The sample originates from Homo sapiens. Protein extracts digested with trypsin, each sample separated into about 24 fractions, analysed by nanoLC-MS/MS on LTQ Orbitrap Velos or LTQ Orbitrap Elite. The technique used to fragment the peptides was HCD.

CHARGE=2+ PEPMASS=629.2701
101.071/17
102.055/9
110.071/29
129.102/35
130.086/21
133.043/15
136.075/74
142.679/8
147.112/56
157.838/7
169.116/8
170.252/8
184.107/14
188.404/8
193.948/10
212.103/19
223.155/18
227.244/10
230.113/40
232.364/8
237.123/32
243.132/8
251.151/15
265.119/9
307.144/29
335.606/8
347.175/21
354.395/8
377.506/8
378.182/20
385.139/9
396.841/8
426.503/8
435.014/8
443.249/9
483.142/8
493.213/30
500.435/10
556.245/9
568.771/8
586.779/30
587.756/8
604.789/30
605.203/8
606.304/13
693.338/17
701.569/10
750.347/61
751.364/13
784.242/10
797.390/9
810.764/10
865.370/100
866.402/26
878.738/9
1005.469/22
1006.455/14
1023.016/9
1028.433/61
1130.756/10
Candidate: AGTYDGSIDAC[+57.0215]K, almost certain
Chemical formula: C51H80N14O21S | Calculated mass: 1256.5343 Da | Intensity explained: 55% | From protein: Complement factor I (CFI, P05156) | Location: 511-522
Peak labels: {"101.071": "a(2)", "129.102": "y(1)-H2O", "130.086": "y(1)-NH3", "133.043": "imm C(cam)", "136.075": "imm Y", "147.112": "y(1)", "212.103": "b(3)-H2O", "230.113": "b(3)", "237.123": "internal TY-CO", "265.119": "internal TY", "307.144": "y(2)", "378.182": "y(3)", "493.213": "y(4)", "556.245": "y(10)-H2O²⁺", "750.347": "y(7)", "865.370": "y(8)", "1028.433": "y(9)"}